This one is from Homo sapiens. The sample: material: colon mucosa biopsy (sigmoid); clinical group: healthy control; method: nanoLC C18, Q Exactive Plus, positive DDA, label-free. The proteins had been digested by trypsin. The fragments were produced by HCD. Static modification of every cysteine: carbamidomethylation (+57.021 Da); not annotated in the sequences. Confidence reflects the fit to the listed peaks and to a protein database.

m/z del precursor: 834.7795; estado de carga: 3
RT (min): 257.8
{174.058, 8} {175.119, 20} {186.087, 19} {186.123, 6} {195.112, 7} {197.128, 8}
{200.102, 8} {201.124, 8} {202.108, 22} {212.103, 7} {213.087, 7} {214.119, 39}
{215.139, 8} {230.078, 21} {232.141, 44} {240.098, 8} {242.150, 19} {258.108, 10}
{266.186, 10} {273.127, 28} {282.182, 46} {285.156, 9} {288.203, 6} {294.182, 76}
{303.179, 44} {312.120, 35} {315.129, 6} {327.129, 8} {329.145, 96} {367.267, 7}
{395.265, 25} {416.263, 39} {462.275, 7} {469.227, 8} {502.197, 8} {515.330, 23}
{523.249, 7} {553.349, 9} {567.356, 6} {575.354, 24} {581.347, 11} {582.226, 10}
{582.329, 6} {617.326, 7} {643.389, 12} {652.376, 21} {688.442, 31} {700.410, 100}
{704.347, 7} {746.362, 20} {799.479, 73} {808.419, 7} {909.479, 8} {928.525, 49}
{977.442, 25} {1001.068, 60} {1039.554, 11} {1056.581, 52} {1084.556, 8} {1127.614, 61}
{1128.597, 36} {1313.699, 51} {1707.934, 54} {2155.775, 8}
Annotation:
mz,ion
175.119,y1 +R
232.141,y2 +G
303.179,y3 +A
416.263,y4 +L
515.330,y5 +V
643.389,y6 +Q
700.410,y7 +G
799.479,y8 +V
928.525,y9 +E
1056.581,y10 +Q
1127.614,y11 +A
1313.699,y12 +W
1001.068,y19++
174.058,b1 +[+42.0106]-M
273.127,b2 +V
502.197,b4 +ND
1039.554,y10-NH3
582.226,b5-NH3
186.087,int(GQ)
186.123,int(VN-CO)
195.112,int(PP)
197.128,int(PV)
200.102,int(AQ)
213.087,int(DP)
214.119,int(VN)
230.078,int(ND)
240.098,int(QE-H2O)
242.150,int(LAG)
258.108,int(QE)
282.182,int(PAL)
285.156,int(VGQ)
294.182,int(PPV)
327.129,int(NDP)
329.145,int(VND)
395.265,int(PALL)
462.275,int(PPVPA)
575.354,int(PPVPAL)
581.347,int(PALLW)
Peptide candidates: {"[+42.0106]-MVNDPPVPALLWAQEVGQVLAGR": "99%"}
Monoisotopic mass: 2501.3101 Da | Intensity explained: 75% | Cleavages seen: 15 of 22 | Protein's organism: Homo sapiens | Measured neutral mass: 2501.317 Da | Order taken from the database: N3-D4, P5-L11